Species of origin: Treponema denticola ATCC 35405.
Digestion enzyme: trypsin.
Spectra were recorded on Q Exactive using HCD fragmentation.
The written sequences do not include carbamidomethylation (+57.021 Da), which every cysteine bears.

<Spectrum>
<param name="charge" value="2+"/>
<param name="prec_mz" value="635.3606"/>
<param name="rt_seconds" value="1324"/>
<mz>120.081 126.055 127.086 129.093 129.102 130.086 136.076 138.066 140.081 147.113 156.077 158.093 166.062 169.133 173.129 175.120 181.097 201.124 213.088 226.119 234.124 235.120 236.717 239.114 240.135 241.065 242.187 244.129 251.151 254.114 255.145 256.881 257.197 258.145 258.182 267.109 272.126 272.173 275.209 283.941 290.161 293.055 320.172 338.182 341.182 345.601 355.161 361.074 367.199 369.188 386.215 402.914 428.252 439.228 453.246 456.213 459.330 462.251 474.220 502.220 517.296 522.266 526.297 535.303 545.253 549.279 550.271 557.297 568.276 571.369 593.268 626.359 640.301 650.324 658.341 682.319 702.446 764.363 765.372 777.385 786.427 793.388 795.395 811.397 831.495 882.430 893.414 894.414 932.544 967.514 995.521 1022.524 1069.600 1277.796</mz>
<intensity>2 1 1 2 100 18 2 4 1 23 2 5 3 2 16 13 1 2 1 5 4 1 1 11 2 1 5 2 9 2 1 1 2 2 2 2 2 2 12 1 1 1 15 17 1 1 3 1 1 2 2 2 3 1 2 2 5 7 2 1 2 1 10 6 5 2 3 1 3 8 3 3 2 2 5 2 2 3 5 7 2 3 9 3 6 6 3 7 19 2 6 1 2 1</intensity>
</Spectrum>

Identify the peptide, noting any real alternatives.
SLHTEKDALKK, probability 0.99

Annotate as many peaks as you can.
y1-H2O+ (129.10); y1-NH3+ (130.09); y1+ (147.11); a2+ (173.13); b2+ (201.12); y2-H2O+ (257.20); y2-NH3+ (258.18); y2+ (275.21); b3-H2O+ (320.17); b3+ (338.18); int KDAL (428.25); b4+ (439.23); y4+ (459.33); int TEKD (474.22); y9-H2O++ (526.30); y9++ (535.30); b5-H2O+ (550.27); b5+ (568.28); precursor-H2O++ (626.36); y6+ (702.45); b7-H2O+ (793.39); b7+ (811.40); y7+ (831.50); b8+ (882.43); y8+ (932.54); b9+ (995.52); y9+ (1069.60)